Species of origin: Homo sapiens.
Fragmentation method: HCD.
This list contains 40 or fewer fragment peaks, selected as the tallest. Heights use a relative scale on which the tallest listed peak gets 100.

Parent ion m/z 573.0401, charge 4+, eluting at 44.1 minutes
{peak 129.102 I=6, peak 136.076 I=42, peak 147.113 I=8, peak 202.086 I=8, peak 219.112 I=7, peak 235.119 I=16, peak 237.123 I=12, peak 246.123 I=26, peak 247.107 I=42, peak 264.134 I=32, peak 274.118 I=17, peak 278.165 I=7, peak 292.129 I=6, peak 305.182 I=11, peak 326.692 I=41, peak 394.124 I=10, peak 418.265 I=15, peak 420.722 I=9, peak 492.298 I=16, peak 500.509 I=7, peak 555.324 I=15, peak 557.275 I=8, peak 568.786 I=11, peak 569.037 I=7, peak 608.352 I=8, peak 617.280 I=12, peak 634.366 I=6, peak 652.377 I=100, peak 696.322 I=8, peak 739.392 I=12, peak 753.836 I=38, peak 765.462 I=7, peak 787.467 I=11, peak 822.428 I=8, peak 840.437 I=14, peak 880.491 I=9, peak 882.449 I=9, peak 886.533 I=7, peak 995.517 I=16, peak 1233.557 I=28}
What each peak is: y1-18 (129.102) | imm. Y (136.076) | y1 (147.113) | int(PH) (235.119) | a2 (264.134) | b2-18 (274.118) | y5^2+ (278.165) | b2 (292.129) | y3 (305.182) | y6^2+ (326.692) | int(YDD) (394.124) | y4 (418.265) | y5 (555.324) | b10-18^2+ (557.275) | precursor-17^4+ (568.786) | precursor-17^4+ isotope (569.037) | int(PVRPAS) (608.352) | y6-18 (634.366) | y6 (652.377) | b12-18^2+ (696.322) | b13-18^2+ (753.836) | y7 (765.462) | y8 (880.491) | b8-17 (882.449) | y9 (995.517)
Assignment: QYPVRPASMTYDDIPHLSAK (prob. 0.90)
Mods: none; Mass error: +2.3 ppm; Matched intensity: 68%; Cleavages seen: 9 of 19; Measured neutral mass: 2288.131 Da; Stretches of unproven order: Q1-Y2, P3-Y11, S18-A19